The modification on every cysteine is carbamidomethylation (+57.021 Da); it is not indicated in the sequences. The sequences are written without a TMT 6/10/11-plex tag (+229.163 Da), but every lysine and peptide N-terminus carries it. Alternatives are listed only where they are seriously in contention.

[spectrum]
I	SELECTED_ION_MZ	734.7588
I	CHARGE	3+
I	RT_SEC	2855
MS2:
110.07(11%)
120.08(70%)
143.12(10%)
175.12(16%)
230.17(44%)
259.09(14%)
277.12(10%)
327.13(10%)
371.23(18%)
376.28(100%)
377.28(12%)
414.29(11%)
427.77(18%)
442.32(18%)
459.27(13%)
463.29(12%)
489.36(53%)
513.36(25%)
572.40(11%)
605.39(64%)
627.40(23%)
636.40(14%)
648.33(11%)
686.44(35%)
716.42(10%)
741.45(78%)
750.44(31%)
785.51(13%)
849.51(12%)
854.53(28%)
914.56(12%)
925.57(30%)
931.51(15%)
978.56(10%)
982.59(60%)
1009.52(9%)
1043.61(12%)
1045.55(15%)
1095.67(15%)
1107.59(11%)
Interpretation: LAVNNIAGIEEVNM[Oxidation]IK (confidence 0.99)
PTMs: oxidation on M14
Elemental formula: C91[13C]8H170N22[15N]2O29S
Monoisotopic mass: 2201.2495 Da
Error: +2.3 ppm
Matched intensity: 63%
Bond coverage: 14 of 15
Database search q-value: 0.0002
Species: Rattus norvegicus
Observed mass: 2201.255 Da
Order not fixed by the main ion series: L1-A2
Fragment assignments:
230.17 whole tag
259.09 internal-EE
376.28 y1
414.29 b2
489.36 y2
513.36 b3
627.40 b4
636.40 y3
686.44 y4-CH4SO
741.45 b5
750.44 y4
785.51 y5-CH4SO
849.51 y5
854.53 b6
914.56 y6-CH4SO
925.57 b7
978.56 y6
982.59 b8
1095.67 b9
1107.59 y7

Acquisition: Organism of origin: Rattus norvegicus. Sample conditions: material: adenohypophysis; multiplexed conditions: negative control and GnRH (gonadorelin) treated. The protease here was trypsin. The peptide ions were fragmented by HCD; the mass spectrometer was Q Exactive HF.